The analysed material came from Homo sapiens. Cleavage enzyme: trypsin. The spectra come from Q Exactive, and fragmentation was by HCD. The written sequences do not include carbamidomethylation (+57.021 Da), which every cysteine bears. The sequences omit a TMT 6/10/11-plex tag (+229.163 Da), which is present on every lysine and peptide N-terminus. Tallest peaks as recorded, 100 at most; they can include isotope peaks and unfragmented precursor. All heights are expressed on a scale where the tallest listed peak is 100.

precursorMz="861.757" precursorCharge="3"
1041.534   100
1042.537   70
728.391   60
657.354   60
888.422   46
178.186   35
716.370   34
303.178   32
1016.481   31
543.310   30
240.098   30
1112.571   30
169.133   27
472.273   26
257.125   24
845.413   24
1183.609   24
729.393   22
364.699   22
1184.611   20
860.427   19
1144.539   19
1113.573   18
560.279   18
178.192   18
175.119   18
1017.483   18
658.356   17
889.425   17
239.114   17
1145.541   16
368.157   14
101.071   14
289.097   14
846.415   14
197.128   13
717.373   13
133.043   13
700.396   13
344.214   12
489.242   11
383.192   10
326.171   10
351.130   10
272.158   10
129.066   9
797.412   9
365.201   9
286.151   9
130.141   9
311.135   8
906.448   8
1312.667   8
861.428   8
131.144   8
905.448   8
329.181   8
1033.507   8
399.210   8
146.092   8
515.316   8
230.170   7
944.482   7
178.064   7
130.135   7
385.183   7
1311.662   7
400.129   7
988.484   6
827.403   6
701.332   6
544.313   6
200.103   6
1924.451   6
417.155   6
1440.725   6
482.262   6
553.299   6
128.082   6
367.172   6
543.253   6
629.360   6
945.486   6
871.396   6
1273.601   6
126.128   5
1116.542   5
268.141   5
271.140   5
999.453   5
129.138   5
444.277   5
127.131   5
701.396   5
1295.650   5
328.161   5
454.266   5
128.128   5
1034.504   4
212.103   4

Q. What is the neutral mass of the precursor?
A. 2582.249 Da, calculated as (m/z − 1.00728) × 3.

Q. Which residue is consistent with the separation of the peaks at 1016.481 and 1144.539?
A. Gap 128.058: glutamine (Q), residue mass 128.059.

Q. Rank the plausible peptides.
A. NQANACQQQQAAPVEGVAGEQR
Est. probability: 0.99
Also possible: n/a

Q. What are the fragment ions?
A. 175.119 y1+, 303.178 y2+, 489.242 y4+, 560.279 y5+, 716.370 y7+, 845.413 y8+, 944.482 y9+, 1041.534 y10+, 1112.571 y11+, 1183.609 y12+, 1311.662 y13+, 344.214 b1+, 472.273 b2+, 543.310 b3+, 657.354 b4+, 728.391 b5+, 888.422 b6+, 1016.481 b7+, 1144.539 b8+, 286.151 y2-NH3+, 543.253 y5-NH3+, 827.403 y8-H2O+, 454.266 b2-H2O+, 871.396 b6-NH3+, 999.453 b7-NH3+, 444.277 a2+, 515.316 a3+, 629.360 a4+, 700.396 a5+, 860.427 a6+, 988.484 a7+, 1116.542 a8+, 129.066 int. AG, 169.133 int. PV-CO, 197.128 int. PV, 200.103 int. QA, 257.125 int. QQ, 271.140 int. QAA, 289.097 int. CQ, 326.171 int. PVE, 328.161 int. QQA, 383.192 int. PVEG, 385.183 int. QQQ, 417.155 int. CQQ, 482.262 int. PVEGV, 553.299 int. PVEGVA, 101.071 immonium Q, 133.043 immonium C(cam), 230.170 intact tag, 126.128 tag reporter, 127.131 tag reporter, 128.128 tag reporter, 129.138 tag reporter, 130.135 tag reporter, 130.141 tag reporter, 131.144 tag reporter, 544.313 b3+ 13C, 658.356 b4+ 13C, 701.396 a5+ 13C, 717.373 y7+ 13C, 729.393 b5+ 13C, 846.415 y8+ 13C, 861.428 a6+ 13C, 889.425 b6+ 13C, 945.486 y9+ 13C, 1017.483 b7+ 13C, 1042.537 y10+ 13C, 1113.573 y11+ 13C, 1145.541 b8+ 13C, 1184.611 y12+ 13C, 1312.667 y13+ 13C

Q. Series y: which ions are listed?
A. y1, y2, y4, y5, y7, y8, y9, y10, y11, y12 and y13.

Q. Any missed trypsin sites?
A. There are none.

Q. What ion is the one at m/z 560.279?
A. The m/z 560.279 peak is y5+, meaning the last 5 residues (AGEQR), charge 1+.